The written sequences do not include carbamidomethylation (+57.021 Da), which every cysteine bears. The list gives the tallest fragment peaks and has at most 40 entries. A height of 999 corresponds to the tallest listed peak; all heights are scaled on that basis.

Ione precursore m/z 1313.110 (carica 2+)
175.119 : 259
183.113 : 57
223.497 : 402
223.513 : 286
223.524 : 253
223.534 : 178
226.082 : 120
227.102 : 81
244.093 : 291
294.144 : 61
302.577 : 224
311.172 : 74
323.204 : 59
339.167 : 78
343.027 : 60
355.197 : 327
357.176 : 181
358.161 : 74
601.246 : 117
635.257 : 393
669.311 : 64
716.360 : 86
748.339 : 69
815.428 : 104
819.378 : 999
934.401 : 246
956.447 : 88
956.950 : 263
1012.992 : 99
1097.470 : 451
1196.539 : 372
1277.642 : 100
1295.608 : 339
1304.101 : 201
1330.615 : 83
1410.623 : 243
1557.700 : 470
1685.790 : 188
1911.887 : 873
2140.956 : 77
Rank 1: ENIEDLPEKFDVVYDAIGQCDR
How sure: firm, 99%
Modified residues: only the fixed ones; Monoisotopic mass: 2624.2064 Da; Share of listed intensity explained: 75%; Bond coverage: 15 of 21; Species: Cajanus cajan; Measured neutral mass: 2624.205 Da
Peak identities:
y1 175.119
b2-H2O 226.082
internal PE 227.102
b2 244.093
b3-H2O 339.167
internal PEK 355.197
b3 357.176
internal IED 358.161
b5 601.246
y5 635.257
internal PEKFDV 716.360
y6 748.339
y7 819.378
y8 934.401
y16++ 956.447
y17++ 1012.992
y9 1097.470
y10 1196.539
y11 1295.608
prec-H2O++ 1304.101
b11 1330.615
y12 1410.623
y13 1557.700
y14 1685.790
y16 1911.887

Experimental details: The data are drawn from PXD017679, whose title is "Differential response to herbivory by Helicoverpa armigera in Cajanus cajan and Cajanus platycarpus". The biological source of the sample is Cajanus cajan. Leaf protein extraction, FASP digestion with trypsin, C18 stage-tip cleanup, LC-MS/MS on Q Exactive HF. Conditions of this sample: material: leaf. The proteins had been digested by trypsin. The data come from Q Exactive HF.